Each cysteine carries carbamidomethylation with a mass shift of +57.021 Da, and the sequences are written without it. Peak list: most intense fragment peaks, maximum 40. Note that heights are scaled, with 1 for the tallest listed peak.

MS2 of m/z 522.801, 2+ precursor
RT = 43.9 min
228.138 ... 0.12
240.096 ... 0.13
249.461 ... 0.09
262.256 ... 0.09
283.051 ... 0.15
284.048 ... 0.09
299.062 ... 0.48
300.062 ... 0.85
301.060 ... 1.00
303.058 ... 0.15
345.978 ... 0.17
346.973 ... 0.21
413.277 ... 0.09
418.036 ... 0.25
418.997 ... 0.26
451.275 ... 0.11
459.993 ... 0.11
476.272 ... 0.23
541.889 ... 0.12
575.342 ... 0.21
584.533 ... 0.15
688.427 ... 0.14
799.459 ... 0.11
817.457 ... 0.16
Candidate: GGIEIVK[Lactyl]EK
ID confidence: 0.70
Assignments: 476.272 -> y3, 575.342 -> y4, 688.427 -> y5, 817.457 -> y6, 228.138 -> b3, 799.459 -> y6-H2O

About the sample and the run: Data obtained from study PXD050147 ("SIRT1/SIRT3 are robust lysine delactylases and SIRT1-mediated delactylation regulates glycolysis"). The biological source of the sample is Homo sapiens. Sample details: strain: HepG2; material: cells; health: hepatoblastoma; genotype: wild type; extract: lysine lactylation peptide enrichment (pan anti-Kla). Cleaved with trypsin. Peptides were fragmented with HCD and the spectra were recorded on Q Exactive HF.